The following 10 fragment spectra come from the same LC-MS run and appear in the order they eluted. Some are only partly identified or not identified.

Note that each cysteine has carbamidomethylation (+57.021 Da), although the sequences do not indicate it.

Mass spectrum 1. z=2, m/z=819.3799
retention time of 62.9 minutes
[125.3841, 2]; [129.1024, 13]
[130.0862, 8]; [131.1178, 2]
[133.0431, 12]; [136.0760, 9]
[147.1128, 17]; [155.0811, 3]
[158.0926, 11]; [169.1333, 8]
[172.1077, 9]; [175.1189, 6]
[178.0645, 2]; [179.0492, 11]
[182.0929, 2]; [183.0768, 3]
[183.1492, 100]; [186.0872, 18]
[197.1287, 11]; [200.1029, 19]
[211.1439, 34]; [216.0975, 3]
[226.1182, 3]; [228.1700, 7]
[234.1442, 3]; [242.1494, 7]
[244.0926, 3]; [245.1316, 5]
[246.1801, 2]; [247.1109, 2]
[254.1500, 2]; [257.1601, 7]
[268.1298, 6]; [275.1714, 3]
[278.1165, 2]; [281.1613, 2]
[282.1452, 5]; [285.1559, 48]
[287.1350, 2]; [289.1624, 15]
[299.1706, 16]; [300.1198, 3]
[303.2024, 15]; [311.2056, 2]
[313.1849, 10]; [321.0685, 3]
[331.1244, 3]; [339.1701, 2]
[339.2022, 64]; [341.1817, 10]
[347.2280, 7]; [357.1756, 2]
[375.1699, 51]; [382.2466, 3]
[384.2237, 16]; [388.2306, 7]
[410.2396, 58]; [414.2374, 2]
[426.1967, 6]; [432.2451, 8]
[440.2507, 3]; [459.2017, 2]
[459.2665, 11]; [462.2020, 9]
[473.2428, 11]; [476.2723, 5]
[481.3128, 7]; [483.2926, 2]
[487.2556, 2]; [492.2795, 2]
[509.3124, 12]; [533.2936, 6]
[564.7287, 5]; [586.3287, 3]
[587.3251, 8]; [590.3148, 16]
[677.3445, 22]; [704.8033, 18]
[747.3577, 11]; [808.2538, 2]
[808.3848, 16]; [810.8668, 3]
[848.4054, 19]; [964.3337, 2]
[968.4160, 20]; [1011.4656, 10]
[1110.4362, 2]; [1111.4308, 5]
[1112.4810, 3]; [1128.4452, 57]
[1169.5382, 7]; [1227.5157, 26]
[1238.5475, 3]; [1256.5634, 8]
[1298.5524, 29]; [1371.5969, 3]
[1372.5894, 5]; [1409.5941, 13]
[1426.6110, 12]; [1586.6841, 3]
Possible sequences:
- PIQAVCCMSGTEGVK with an M+1 precursor [99%]
Modified residues: only the fixed ones
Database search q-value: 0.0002
Source protein: Superoxide dismutase [Cu-Zn] (NEMVEDRAFT_v1g165732, A7S2P2)
Location: 2-16
Order not fixed by the main ion series: P1-I2
Matched peaks: a2 183.1492, b3 339.2022, b4 410.2396, y10 1128.4452, b2 211.1439, y12 1298.5524, y11 1227.5157, y7 677.3445, y9 968.4160, internal QA 200.1029, y13-H2O^2 704.8033, y1 147.1128, y6 590.3148, internal QAV 299.1706, y8 808.3848, y3 303.2024, y1-H2O 129.1024, y13-NH3 1409.5941, y13 1426.6110, C(cam) immonium 133.0431, b5 509.3124, internal IQA 313.1849, internal QA-CO 172.1077, y1-NH3 130.0862, y4 432.2451, a5 481.3128, internal IQ 242.1494, y2-H2O 228.1700, y5 533.2936, y10^2 564.7287, y10-NH3 1111.4308, a4 382.2466, internal CC 321.0685, y4-H2O 414.2374, y2 246.1801, b5-NH3 492.2795, y10-H2O 1110.4362, internal QAVC 459.2017, a3 311.2056

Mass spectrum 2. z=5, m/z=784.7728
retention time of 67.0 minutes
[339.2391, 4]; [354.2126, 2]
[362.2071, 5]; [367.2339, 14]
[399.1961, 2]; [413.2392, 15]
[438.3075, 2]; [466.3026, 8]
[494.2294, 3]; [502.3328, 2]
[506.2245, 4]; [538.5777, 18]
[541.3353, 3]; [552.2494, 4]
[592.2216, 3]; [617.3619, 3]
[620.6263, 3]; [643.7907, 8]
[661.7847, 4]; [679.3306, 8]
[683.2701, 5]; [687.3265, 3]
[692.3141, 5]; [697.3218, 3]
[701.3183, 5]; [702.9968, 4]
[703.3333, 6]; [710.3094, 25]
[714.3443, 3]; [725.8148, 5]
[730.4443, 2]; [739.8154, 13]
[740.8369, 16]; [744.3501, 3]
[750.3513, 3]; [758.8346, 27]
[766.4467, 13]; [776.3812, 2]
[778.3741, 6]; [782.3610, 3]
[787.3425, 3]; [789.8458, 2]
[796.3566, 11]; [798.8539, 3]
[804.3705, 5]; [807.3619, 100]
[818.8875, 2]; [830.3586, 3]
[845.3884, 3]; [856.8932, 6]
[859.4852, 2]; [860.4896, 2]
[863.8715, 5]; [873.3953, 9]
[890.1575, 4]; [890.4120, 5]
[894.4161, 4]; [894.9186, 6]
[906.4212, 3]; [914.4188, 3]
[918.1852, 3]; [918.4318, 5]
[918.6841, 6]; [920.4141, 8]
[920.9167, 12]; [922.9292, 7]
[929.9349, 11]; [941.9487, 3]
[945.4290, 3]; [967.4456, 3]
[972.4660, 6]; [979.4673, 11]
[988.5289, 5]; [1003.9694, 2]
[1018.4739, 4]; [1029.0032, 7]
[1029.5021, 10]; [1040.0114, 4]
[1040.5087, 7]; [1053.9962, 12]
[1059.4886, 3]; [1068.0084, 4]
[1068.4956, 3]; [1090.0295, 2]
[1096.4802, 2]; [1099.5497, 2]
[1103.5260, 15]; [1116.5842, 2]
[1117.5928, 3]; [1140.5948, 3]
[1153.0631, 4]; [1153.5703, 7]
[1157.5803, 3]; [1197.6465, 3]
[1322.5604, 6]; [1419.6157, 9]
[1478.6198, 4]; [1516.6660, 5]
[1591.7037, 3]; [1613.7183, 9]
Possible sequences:
- TFLGSNSDYCVHHAHIPVAVVPPPPEHEESQSHKD with an M+2 precursor [90%]
Modified residues: only the fixed ones
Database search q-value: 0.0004
Source protein: UspA domain-containing protein (NEMVEDRAFT_v1g244537, A7SDN9)
Location: 143-177
Order not fixed by the main ion series: T1-L3, G4-H15, P17-V18, P25-E28, S30-S32, H33-D35
Matched peaks: y14^2 807.3619, y13^2 758.8346, y12^2 710.3094, y14^3 538.5777, b20^2 1103.5260, internal PVAV 367.2339, b16^2 13C 920.9167, b19^2 1053.9962, y12 1419.6157, y14 1613.7183, internal PVAVV 466.3026, b16^2 920.4141, b21^2 13C 1153.5703, y19^2 13C 1040.5087, b19^3 13C 703.3333, y11 1322.5604, y15^2 856.8932, b15^2 863.8715, b3 362.2071, y13 1516.6660, y6 701.3183, b19^3 702.9968, b21^2 1153.0631, y19^2 1040.0114, b18^2 1018.4739, y11^2 661.7847, y13^3 506.2245, y14-NH3^2 798.8539, y16^2 906.4212, y7 830.3586, y17^2 941.9487, y3 399.1961

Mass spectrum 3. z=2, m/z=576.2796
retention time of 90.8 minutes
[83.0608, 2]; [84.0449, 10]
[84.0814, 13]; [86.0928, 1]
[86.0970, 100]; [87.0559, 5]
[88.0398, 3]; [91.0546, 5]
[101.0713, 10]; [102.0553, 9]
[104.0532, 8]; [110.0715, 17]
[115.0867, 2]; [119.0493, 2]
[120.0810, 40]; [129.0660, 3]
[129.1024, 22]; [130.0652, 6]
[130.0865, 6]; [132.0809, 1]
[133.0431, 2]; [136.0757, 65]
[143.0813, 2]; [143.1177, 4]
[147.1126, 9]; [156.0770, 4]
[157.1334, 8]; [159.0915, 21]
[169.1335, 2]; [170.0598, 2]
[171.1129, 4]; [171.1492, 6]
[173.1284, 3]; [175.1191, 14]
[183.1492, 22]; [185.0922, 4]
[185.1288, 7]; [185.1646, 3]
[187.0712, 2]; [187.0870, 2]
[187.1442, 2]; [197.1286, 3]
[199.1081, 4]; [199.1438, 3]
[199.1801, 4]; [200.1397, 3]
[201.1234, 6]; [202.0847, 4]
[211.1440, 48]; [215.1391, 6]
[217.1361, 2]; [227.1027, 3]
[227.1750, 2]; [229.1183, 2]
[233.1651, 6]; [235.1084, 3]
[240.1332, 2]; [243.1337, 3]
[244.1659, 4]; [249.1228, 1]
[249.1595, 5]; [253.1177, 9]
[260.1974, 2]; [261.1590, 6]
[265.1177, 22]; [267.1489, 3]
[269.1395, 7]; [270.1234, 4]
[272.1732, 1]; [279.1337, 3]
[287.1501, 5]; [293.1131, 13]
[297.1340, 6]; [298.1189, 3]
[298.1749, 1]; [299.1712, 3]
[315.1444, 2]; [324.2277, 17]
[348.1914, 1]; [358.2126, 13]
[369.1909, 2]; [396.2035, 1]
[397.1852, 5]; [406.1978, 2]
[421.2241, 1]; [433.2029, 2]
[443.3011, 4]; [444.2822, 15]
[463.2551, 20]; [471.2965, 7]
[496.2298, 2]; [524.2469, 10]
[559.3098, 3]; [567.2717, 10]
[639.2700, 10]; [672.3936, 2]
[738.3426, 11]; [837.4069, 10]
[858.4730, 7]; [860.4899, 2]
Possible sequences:
- QWVVDFSDR [80%]
Matched peaks: F immonium 120.0810, W immonium 159.0915, y1 175.1191, y6 738.3426, y5 639.2700, Q-NH3 immonium 84.0449, a1 101.0713, y7 837.4069, p-H2O^2 567.2717, y4 524.2469, b2-H2O 297.1340, b3-NH3 397.1852, a2 287.1501, D immonium 88.0398, b2-NH3 298.1189, b2 315.1444, b3-H2O 396.2035

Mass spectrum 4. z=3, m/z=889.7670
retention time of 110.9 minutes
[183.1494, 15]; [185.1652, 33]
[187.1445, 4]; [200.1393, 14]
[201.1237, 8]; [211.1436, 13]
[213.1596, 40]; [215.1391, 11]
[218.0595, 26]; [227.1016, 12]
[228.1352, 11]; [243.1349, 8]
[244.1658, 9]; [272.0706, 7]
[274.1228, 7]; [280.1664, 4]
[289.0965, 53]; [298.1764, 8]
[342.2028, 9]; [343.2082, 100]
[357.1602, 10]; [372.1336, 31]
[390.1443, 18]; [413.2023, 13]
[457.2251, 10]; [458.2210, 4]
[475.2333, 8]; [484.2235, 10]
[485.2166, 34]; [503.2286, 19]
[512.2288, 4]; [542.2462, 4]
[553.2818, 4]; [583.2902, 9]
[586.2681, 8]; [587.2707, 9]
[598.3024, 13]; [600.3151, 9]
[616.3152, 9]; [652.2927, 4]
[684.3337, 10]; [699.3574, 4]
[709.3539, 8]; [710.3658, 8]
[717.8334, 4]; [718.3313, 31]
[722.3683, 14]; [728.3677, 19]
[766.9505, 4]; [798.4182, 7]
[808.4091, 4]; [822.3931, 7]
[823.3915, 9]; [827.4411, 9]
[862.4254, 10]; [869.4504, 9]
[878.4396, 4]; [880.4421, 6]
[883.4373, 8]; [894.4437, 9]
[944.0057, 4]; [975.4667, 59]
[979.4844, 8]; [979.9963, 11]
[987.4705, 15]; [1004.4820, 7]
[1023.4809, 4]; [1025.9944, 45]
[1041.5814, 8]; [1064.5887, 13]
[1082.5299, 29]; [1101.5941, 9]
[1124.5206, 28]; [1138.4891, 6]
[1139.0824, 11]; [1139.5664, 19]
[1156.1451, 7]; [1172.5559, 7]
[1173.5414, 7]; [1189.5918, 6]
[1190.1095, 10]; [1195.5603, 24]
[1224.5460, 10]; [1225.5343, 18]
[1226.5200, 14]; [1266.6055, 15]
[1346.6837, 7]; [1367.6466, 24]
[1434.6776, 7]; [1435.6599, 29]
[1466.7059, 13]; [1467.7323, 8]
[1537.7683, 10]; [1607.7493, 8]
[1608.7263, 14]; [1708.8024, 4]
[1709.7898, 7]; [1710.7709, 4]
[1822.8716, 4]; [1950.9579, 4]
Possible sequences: unassigned

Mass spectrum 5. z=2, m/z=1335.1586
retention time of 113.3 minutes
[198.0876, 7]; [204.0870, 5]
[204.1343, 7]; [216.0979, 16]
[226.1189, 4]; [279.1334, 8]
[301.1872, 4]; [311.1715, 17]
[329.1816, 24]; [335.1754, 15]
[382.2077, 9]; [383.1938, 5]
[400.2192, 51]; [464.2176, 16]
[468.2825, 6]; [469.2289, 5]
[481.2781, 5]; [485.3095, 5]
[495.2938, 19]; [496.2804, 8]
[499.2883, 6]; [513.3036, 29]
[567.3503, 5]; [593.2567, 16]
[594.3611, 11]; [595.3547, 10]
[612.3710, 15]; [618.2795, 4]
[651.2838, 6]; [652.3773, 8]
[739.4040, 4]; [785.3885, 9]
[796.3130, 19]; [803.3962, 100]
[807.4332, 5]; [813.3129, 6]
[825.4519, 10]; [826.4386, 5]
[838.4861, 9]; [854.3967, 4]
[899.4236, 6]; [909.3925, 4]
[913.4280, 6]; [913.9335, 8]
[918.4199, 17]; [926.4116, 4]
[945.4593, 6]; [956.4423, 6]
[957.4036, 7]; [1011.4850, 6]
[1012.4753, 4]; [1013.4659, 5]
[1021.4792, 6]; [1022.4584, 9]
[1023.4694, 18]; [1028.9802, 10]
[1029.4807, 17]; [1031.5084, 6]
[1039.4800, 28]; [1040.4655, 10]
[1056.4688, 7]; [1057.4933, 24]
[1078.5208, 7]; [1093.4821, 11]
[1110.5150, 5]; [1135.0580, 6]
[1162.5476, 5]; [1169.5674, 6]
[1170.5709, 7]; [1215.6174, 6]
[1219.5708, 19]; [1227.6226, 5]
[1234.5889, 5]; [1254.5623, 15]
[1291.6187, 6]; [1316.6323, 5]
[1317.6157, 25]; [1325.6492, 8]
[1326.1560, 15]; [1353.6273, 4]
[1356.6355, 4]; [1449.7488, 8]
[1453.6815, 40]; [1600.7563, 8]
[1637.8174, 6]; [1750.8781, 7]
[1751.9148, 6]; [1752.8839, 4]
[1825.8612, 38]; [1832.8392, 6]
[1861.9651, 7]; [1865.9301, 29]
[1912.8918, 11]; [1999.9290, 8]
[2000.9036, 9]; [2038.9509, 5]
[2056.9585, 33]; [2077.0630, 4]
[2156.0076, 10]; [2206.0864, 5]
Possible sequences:
- NTIALVGSSPQFPHGMIDPIEEMGK with an M+1 precursor [99%]
Modified residues: none
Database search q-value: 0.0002
Source protein: sphinganine-1-phosphate aldolase (NEMVEDRAFT_v1g159899, A7RKY4)
Location: 301-325
Order not fixed by the main ion series: N1-T2, P10-Q11, P19-I20, G24-K25
Matched peaks: y7 803.3962, b4 400.2192, y13 1453.6815, y16 1825.8612, y19 2056.9585, b18 1865.9301, b5 513.3036, b3 329.1816, y11 1219.5708, b5-H2O 495.2938, y19^2 13C 1029.4807, y8 918.4199, b3-H2O 311.1715, y4 464.2176, y5 593.2567, b2 216.0979, p-NH3^2 1326.1560, b6 612.3710, y3 335.1754, b6-H2O 594.3611, y17 1912.8918, y20 2156.0076, y19^2 1028.9802, b9-H2O 825.4519, b4-H2O 382.2077, y7-H2O 785.3885, b5-NH3 496.2804, y18 1999.9290, y14 1600.7563, y16^2 13C 913.9335, b14 1449.7488, p-H2O^2 1325.6492, y20^2 1078.5208, b2-H2O 198.0876, y22^2 1170.5709, y2 204.1343, y16^2 913.4280, y21^2 1135.0580, y9 1031.5084, b16 1637.8174, a5 485.3095, b4-NH3 383.1938, y10 1162.5476, b9-NH3 826.4386, y19-H2O 2038.9509, internal PIEE 469.2289, y12 1356.6355, a3 301.1872, internal PQ 226.1189, b8-NH3 739.4040

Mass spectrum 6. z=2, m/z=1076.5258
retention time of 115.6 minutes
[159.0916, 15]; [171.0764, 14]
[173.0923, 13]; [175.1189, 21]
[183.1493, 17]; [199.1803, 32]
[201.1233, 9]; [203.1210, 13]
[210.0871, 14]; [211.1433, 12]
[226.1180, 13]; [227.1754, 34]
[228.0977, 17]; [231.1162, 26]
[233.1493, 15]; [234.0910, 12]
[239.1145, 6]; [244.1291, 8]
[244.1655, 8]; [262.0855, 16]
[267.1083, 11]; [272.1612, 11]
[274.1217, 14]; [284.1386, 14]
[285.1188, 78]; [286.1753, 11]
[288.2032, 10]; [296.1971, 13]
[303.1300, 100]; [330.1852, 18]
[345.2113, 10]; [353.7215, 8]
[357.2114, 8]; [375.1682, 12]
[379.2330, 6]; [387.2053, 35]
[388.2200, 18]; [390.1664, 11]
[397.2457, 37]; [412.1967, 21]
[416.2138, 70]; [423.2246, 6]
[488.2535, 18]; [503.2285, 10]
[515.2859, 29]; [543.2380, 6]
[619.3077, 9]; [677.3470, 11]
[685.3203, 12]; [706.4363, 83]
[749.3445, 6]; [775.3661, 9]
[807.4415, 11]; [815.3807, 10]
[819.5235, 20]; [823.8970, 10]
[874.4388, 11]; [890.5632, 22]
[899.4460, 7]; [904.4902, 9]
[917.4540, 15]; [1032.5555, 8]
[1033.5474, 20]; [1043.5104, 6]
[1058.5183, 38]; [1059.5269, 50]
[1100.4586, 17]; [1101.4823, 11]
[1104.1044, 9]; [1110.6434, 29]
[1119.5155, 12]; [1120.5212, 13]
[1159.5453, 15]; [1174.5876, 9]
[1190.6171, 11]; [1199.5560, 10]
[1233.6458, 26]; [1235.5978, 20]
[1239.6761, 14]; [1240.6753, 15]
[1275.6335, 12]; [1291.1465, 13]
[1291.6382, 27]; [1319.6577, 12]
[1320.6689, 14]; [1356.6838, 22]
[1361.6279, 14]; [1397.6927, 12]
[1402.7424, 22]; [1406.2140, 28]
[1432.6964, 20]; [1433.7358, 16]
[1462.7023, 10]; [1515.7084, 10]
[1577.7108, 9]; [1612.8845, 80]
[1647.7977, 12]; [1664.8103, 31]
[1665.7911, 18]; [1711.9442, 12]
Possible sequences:
- LLCTPYETKEPWQMAATL [90%]
Modified residues: only the fixed ones
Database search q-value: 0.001
Source protein: Decapping nuclease (NEMVEDRAFT_v1g143699, A7T2Z4)
Location: 114-131
Order not fixed by the main ion series: P5-E7, K9-E10, P11-Q13, M14-A16, T17-L18
Matched peaks: b3 387.2053, b2 227.1754, a2 199.1803, y14 1664.8103, b10 1235.5978, b4 488.2535, W immonium 159.0916, y2 233.1493, y8 917.4540, y11 1275.6335, y3-H2O 286.1753, b13-NH3^2 815.3807, b13^2 823.8970, y13-H2O^2 775.3661, y10 1174.5876, y4-H2O 357.2114, y8-H2O 899.4460

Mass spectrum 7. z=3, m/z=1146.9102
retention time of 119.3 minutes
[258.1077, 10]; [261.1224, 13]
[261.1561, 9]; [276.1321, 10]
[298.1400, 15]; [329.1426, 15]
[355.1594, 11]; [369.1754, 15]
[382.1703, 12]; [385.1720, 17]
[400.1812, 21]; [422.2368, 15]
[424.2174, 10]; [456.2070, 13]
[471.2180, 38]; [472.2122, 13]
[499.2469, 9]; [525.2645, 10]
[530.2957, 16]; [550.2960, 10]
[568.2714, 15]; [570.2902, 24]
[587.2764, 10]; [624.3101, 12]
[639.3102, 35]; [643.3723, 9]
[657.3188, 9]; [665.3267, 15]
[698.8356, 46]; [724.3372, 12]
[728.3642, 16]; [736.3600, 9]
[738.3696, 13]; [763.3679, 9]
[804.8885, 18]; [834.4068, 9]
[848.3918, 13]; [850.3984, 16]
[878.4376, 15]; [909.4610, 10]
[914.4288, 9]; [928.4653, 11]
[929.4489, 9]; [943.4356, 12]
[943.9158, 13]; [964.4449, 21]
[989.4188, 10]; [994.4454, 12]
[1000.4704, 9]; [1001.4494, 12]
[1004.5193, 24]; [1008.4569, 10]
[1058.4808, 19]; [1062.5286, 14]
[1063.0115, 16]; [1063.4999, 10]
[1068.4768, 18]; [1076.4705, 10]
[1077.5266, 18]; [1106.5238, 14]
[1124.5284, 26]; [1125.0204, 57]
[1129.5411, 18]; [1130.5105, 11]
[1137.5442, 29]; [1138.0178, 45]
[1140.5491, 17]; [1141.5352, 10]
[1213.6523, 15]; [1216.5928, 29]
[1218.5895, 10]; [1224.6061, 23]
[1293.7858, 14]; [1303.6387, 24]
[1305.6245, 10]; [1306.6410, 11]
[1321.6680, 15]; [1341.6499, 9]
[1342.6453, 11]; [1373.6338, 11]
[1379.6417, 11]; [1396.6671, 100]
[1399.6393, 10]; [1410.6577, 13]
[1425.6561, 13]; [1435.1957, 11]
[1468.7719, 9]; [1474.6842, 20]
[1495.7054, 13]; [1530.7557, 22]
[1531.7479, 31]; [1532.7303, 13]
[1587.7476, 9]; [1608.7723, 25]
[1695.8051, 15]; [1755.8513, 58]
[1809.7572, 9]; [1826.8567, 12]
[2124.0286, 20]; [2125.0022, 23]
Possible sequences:
- GAEAAAVSVATSVLSPEAAPYVPGIQNYHYYNK with an M+1 precursor [99%]
Modified residues: none
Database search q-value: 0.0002
Source protein: Polyadenylate-binding protein-interacting protein 1 (NEMVEDRAFT_v1g241323, A7RXB2)
Location: 325-357
Order not fixed by the main ion series: G1-E3, A10-T11, S12-S15, P16-A18, P20-Y21, P23-Q26, N27-Y28, N32-K33
Matched peaks: y11 1396.6671, y14 1755.8513, y11^2 698.8356, b6 471.2180, b8-H2O 639.3102, b7 570.2902, b5 400.1812, y18 2124.0286, internal SPEA 385.1720, p-H2O^3 1140.5491, b4 329.1426, internal PEA 298.1400, internal PEAA 369.1754, y14^2 878.4376, y18^2 1062.5286, y12 1495.7054, b9-H2O 738.3696, y15 1826.8567, y7 1001.4494, y5 724.3372, b5-H2O 382.1703, b11 928.4653, y11-NH3 1379.6417, b3 258.1077, y3 424.2174, y4 587.2764, b8 657.3188, y2 261.1561, y24^2 1341.6499

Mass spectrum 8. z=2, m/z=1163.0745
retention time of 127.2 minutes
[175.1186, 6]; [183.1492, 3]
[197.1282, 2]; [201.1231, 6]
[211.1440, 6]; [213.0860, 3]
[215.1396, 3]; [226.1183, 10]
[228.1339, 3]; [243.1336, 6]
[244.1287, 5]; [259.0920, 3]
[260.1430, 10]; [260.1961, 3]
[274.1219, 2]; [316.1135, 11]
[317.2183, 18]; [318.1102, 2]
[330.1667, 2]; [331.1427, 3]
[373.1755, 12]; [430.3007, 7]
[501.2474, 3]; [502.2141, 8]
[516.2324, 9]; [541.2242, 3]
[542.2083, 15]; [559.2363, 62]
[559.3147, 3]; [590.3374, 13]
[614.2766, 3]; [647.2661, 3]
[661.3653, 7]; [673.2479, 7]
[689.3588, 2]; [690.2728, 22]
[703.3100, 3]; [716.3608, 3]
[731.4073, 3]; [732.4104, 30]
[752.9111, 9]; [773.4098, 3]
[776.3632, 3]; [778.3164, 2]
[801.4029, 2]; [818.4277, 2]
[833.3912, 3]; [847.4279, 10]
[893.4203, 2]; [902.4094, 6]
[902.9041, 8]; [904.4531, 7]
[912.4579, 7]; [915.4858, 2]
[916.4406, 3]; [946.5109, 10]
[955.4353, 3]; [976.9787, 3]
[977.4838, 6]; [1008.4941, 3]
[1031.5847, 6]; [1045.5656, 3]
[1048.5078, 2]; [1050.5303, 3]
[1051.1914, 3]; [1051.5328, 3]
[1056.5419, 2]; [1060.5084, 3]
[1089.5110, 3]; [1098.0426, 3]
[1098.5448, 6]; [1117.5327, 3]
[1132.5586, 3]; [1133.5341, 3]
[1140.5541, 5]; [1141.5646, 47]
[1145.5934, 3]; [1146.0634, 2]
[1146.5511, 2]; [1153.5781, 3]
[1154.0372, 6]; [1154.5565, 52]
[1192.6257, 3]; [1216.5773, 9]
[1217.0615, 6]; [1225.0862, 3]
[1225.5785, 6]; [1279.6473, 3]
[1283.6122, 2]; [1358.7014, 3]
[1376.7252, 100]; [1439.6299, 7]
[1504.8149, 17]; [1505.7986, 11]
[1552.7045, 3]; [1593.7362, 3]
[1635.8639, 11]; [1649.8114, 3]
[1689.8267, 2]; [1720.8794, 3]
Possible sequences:
- [+43.0058]-SLEEGMMKPSFVVDAACIGLK [90%]
Modified residues: carbamylation on the N-terminus
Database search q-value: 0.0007
Source protein: Acyl-CoA synthetase short-chain family member 3, mitochondrial (NEMVEDRAFT_v1g158601, A7RH51)
Location: 564-584
Order not fixed by the main ion series: L20-K21
Matched peaks: y13 1376.7252, b5 559.2363, p-NH3^2 1154.5565, y7 732.4104, b6 690.2728, y3 317.2183, y14 1504.8149, y5 590.3374, b3 373.1755, internal EEG 316.1135, y15 1635.8639, y8 847.4279, b2-H2O 226.1183, y9 946.5109, internal MK 260.1430, y14^2 752.9111, b4 502.2141, y4 430.3007, y6 661.3653, y17^2 912.4579, y18^2 13C 977.4838, y20^2 13C 1098.5448, internal LE 243.1336, b2 244.1287, b14 1593.7362, internal LE-CO 215.1396, y20^2 1098.0426, internal CIG 331.1427, y10 1045.5656, y18^2 976.9787, b5-H2O 541.2242, internal EE 259.0920, y2 260.1961, y12 1279.6473, y13-H2O 1358.7014, y11 1192.6257, internal EGM 318.1102, y15^2 818.4277, internal CI 274.1219

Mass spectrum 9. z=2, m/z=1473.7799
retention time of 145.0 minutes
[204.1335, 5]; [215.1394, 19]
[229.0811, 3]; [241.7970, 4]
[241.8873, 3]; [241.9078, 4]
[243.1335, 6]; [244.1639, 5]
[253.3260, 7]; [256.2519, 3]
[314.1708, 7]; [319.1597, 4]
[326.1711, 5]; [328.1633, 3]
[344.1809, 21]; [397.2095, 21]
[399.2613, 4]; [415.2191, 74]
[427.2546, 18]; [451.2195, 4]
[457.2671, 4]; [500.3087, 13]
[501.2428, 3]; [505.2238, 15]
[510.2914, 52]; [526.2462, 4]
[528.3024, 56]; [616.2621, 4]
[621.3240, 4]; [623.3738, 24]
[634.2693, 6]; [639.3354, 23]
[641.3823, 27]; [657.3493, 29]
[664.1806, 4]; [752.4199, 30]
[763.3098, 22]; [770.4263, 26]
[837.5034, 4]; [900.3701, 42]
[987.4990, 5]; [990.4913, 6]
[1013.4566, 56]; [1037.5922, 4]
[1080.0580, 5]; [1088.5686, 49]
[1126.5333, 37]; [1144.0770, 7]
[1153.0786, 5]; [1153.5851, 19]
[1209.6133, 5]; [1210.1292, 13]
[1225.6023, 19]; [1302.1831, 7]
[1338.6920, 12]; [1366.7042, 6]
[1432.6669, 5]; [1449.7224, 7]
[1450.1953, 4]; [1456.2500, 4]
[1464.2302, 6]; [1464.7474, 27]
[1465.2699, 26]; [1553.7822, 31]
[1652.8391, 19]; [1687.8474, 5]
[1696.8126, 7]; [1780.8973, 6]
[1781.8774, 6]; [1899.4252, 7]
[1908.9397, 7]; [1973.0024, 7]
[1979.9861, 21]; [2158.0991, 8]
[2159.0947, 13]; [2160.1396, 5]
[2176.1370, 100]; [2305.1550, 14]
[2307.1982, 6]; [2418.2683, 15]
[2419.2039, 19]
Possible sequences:
- TIEAILEPVAQQVSQLVILHEEGEDGK with an M+1 precursor [99%]
Modified residues: none
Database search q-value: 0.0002
Source protein: Vinculin (NEMVEDRAFT_v1g245872, A7SKI3)
Location: 8-34
Order not fixed by the main ion series: T1-I2, P8-V9, S14-Q15, G23-E24, G26-K27
Matched peaks: y20 2176.1370, b4 415.2191, b5 528.3024, y9 1013.4566, b5-H2O 510.2914, y20^2 1088.5686, y8 900.3701, y10 1126.5333, y14 1553.7822, b7-H2O 752.4199, p-NH3^2 1464.7474, b6 641.3823, b7 770.4263, b6-H2O 623.3738, y7 763.3098, b3 344.1809, b4-H2O 397.2095, y18 1979.9861, y15 1652.8391, b2 215.1394, y21^2 13C 1153.5851, y11 1225.6023, internal IEAI 427.2546, y5 505.2238, y22 2418.2683, y21 2305.1550, a5 500.3087, y20-NH3 2159.0947, y12 1338.6920, y20-H2O 2158.0991, internal IEA 314.1708, y17 1908.9397, y13-NH3 1449.7224, y21-H2O^2 1144.0770, y6 634.2693, internal IE 243.1335, y18^2 990.4913, y16 1780.8973, b3-H2O 326.1711, y21^2 1153.0786, y22^2 1209.6133, y20-NH3^2 1080.0580, y2 204.1335, y6-H2O 616.2621, b10 1037.5922, y3 319.1597, internal AQQ 328.1633

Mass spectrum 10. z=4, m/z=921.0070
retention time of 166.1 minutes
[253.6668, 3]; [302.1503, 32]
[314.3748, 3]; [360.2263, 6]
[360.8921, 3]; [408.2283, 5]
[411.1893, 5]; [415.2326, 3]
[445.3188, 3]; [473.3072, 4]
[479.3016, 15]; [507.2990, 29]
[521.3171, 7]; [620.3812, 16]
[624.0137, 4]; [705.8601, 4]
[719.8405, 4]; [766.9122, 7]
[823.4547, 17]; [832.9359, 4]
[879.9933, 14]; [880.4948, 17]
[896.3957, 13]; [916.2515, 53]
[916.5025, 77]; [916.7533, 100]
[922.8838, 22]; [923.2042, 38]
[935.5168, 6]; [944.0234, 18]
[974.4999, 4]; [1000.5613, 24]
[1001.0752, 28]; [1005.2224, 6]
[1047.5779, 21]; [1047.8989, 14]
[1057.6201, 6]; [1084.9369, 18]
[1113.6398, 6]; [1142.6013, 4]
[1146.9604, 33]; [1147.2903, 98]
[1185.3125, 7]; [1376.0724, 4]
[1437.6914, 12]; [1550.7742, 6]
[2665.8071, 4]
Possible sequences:
- QIGEIEEDLRDGVLLLQLLEIISGERLPHPER with an M+1 precursor [90%]
Modified residues: none
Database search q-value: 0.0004
Source protein: Alpha actinin (NEMVEDRAFT_v1g206855, A7S4X0)
Location: 47-78
Order not fixed by the main ion series: Q1-I2, G3-E4, I5-D8, L9-V13, E20-R32
Matched peaks: p-NH3^4 13C 916.7533, y30^3 13C 1147.2903, p-NH3^4 916.5025, p-H2O^4 916.2515, y30^3 1146.9604, y17^2 1000.5613, y24^3 922.8838, y16^2 944.0234, y28^3 1084.9369, y15^2 13C 880.4948, y14^2 823.4547, y15^2 879.9933, b8-H2O 896.3957, b13-NH3 1437.6914, y13^2 766.9122, b14-NH3 1550.7742, y19^2 1113.6398, y16-NH3^2 935.5168, b4-NH3 411.1893

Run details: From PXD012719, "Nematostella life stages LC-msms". Taxonomy: Nematostella vectensis. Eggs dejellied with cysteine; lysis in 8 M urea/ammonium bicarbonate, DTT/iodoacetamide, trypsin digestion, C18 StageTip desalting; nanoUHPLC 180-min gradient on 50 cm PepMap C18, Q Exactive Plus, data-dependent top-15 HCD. Enzyme: trypsin. The peptide ions were fragmented by HCD.